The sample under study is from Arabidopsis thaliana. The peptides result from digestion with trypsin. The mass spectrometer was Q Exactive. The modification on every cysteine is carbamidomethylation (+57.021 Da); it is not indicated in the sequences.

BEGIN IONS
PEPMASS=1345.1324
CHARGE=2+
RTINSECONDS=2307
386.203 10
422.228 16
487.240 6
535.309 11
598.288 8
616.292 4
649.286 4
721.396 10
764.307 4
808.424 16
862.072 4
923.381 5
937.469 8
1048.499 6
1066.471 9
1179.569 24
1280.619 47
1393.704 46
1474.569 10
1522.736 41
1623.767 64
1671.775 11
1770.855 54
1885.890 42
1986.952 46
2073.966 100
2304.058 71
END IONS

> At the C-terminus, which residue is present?
Lysine (K)

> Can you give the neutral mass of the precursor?
Neutral mass = 2 × (m/z − 1.00728) = 2688.250 Da.

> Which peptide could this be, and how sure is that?
SAQVTESTDFTELTNQESWLSSTK - 0.99

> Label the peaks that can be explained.
386.20 -> b4, 422.23 -> y4, 535.31 -> y5, 598.29 -> b6-H2O, 616.29 -> b6, 721.40 -> y6, 808.42 -> y7, 937.47 -> y8, 1048.50 -> y9-NH3, 1066.47 -> b10, 1179.57 -> y10, 1280.62 -> y11, 1393.70 -> y12, 1522.74 -> y13, 1623.77 -> y14, 1770.86 -> y15, 1885.89 -> y16, 1986.95 -> y17, 2073.97 -> y18, 2304.06 -> y20

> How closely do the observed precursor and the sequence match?
Compared with the calculated m/z (1345.1274), the error amounts to +3.7 ppm.

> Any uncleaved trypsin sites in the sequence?
No.

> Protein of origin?
ATP-citrate synthase alpha chain protein 3 (ACLA-3, O80526), residues 31 to 54 (shared; other genes: 1).